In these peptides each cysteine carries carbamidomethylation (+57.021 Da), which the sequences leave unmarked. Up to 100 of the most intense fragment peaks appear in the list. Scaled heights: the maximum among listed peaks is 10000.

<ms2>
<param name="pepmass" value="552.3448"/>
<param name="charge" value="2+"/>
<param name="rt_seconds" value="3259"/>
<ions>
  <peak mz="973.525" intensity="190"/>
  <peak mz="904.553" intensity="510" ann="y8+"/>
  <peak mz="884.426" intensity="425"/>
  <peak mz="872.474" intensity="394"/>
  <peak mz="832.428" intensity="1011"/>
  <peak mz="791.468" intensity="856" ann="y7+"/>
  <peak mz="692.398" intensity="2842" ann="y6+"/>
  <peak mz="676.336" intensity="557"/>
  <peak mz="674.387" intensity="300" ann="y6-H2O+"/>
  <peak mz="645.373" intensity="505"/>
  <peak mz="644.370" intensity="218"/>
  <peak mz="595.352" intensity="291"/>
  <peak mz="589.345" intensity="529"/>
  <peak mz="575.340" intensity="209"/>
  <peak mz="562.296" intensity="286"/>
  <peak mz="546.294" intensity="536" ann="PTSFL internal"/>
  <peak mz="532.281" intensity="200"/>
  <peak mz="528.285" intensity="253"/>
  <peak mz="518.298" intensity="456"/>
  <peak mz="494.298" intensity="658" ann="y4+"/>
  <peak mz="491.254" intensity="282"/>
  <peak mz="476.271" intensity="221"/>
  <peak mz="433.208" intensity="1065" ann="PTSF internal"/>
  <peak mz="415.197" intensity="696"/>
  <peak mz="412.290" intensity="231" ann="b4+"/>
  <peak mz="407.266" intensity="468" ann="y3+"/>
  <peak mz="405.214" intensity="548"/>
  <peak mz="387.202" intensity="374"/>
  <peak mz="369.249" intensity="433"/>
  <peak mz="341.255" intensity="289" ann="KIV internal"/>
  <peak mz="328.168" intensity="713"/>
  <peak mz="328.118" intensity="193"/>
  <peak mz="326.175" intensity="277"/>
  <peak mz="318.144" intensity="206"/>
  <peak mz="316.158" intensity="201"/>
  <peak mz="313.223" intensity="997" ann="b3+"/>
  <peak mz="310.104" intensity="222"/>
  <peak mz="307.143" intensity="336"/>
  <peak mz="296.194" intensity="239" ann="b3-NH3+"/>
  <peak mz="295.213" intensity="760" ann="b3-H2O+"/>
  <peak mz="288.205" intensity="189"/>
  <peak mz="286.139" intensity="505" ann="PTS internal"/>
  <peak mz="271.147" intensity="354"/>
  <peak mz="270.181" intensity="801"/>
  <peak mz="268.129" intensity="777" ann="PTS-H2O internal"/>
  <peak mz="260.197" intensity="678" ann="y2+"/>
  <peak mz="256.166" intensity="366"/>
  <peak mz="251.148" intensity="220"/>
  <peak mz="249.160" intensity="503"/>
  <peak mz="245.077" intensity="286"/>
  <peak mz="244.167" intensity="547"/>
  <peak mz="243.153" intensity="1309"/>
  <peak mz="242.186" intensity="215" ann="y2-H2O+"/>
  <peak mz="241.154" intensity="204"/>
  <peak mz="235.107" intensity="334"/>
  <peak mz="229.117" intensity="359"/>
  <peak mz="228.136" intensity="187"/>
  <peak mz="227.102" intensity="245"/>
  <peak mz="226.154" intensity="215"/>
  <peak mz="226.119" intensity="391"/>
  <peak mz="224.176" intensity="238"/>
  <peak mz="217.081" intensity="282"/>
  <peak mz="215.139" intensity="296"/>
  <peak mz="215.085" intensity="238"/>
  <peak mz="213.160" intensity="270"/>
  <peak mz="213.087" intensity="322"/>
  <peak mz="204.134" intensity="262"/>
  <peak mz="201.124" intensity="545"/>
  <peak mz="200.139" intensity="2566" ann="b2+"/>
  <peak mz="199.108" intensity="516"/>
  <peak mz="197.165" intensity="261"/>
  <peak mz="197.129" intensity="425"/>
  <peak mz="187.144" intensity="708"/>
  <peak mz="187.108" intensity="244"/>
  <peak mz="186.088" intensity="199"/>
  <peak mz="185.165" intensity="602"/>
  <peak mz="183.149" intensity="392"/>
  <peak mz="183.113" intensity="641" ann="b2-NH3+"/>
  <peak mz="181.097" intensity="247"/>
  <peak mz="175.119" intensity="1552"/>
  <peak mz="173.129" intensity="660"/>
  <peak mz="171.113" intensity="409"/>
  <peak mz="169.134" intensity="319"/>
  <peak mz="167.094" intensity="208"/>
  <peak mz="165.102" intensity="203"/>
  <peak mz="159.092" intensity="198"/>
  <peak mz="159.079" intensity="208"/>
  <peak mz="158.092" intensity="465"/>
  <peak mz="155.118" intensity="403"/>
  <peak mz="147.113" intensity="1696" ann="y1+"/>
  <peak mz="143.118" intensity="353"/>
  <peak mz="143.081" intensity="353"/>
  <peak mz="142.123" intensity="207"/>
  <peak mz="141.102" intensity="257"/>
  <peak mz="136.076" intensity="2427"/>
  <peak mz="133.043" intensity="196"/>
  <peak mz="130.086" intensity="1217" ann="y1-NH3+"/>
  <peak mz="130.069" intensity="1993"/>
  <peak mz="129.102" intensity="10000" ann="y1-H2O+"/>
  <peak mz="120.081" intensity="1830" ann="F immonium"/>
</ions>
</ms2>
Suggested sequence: AKIVPTSFLK
Conf.: 99%
Runners-up: none
Modifications: none; Formula: C53H90N12O13; Mass error: +0.0 ppm; Explained intensity: 47%; Cleavages seen: 7 of 9; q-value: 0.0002

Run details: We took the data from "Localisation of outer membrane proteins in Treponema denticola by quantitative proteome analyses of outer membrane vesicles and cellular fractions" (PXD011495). The sample comes from Treponema denticola ATCC 35405. Conditions of this sample: strain: ATCC 35405. Cleavage enzyme: trypsin. Acquired on Q Exactive.